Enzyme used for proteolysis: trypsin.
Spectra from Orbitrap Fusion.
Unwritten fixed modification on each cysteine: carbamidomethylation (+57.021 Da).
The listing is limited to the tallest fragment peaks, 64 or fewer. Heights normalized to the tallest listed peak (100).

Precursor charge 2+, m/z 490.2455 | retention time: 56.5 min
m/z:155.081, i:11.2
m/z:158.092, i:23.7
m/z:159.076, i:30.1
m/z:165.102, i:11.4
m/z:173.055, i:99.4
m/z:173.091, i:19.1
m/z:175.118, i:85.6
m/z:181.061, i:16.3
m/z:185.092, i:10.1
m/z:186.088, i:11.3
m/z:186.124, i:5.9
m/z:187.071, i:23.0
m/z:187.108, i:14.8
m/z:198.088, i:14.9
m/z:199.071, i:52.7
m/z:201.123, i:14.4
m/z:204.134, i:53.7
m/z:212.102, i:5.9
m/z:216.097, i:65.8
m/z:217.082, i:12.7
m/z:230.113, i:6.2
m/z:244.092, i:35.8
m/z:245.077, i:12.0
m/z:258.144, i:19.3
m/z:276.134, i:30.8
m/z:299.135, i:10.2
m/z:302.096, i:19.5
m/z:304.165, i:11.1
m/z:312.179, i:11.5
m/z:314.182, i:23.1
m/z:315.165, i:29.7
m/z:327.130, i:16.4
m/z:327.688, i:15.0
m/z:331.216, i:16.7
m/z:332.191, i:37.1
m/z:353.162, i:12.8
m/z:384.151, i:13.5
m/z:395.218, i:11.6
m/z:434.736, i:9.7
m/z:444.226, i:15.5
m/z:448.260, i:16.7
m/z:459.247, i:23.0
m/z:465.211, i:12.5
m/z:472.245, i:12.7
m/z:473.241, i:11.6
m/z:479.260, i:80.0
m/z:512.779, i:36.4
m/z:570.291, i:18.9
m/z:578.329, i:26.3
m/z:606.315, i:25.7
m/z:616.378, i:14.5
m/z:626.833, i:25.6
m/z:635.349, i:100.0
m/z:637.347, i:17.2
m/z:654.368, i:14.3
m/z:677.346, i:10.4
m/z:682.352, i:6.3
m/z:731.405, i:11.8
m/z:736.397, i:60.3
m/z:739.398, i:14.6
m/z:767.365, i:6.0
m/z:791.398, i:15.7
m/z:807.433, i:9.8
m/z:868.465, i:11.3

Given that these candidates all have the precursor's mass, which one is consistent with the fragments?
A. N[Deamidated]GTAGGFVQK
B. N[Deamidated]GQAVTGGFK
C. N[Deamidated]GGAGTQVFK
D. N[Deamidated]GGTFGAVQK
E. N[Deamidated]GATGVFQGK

Option: E; peptide: N[Deamidated]GATGVFQGK.

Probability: 99%
Assigned peaks:
internal-AT-H2O	155.081
internal-QG-CO	158.092
internal-TG	159.076
b2+	173.055
internal-AT	173.091
internal-QG	186.088
y2-H2O+	186.124
y2-NH3+	187.108
y2+	204.134
internal-GAT-H2O	212.102
a3+	216.097
internal-GAT	230.113
b3+	244.092
internal-TGV	258.144
internal-FQ	276.134
internal-GVF	304.165
y3-H2O+	314.182
y3-NH3+	315.165
b4-H2O+	327.130
y3+	332.191
b5-H2O+	384.151
y8-H2O++	395.218
y4+	479.260
y5+	578.329
y6+	635.349
y7+	736.397
y8+	807.433